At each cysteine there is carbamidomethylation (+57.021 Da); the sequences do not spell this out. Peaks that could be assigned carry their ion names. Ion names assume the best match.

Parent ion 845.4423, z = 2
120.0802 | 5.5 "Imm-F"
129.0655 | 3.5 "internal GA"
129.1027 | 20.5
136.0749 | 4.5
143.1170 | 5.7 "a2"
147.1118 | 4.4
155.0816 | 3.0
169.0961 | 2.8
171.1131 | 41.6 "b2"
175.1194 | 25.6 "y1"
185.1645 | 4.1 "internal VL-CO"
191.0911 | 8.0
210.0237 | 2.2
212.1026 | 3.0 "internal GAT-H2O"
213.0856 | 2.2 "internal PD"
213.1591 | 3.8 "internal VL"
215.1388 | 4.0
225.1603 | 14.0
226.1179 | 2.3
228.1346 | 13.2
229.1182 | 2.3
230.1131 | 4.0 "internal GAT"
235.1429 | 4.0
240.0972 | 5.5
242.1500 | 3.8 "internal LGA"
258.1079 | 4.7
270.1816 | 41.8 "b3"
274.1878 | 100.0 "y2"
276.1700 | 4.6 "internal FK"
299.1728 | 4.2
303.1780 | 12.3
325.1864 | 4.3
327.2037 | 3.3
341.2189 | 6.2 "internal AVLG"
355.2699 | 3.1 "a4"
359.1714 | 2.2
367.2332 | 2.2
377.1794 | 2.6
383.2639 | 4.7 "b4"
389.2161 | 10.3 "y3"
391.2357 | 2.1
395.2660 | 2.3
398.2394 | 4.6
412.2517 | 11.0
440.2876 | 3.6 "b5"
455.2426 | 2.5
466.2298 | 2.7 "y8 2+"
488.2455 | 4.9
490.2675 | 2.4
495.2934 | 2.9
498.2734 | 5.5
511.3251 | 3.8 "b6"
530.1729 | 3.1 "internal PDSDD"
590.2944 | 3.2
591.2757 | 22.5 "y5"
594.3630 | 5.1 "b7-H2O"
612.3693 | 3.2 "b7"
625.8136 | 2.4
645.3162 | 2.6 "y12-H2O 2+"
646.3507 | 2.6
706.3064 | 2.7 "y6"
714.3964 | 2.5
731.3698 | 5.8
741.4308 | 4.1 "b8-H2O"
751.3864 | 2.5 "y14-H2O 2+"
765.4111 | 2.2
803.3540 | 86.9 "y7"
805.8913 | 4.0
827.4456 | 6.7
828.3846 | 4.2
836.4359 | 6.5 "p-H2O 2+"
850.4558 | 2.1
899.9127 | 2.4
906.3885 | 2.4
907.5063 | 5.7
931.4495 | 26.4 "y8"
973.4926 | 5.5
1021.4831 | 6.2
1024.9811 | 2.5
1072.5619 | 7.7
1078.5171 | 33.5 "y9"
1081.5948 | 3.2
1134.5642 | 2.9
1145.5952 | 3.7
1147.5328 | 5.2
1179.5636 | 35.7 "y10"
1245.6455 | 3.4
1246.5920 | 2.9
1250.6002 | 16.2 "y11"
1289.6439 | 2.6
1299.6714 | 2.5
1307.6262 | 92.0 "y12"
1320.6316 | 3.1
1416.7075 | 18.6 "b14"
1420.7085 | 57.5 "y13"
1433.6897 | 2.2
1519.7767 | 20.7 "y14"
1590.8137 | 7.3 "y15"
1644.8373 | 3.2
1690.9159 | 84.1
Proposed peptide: VAVLGATFKPDSDDVR
Probability: 0.99
Modified residues: none; Theoretical neutral mass: 1688.8733 Da; Cleavages seen: 14 of 15; Protein: UDP-glucose 6-dehydrogenase (ywqF2, A0ABY3Z6M9); Organism: Streptomyces rimosus; Observed mass: 1688.870 Da; Order not fixed by the main ion series: S12-D13

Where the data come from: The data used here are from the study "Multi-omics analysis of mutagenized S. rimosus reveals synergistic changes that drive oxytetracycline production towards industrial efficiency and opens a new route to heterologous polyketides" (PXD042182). The origin of the sample is Streptomyces rimosus subsp. rimosus. Sample details: material: cells. Protease for the digest: trypsin. MS/MS acquired on Q Exactive HF. Fragments with a clear isotope pattern were recalculated as singly charged ions.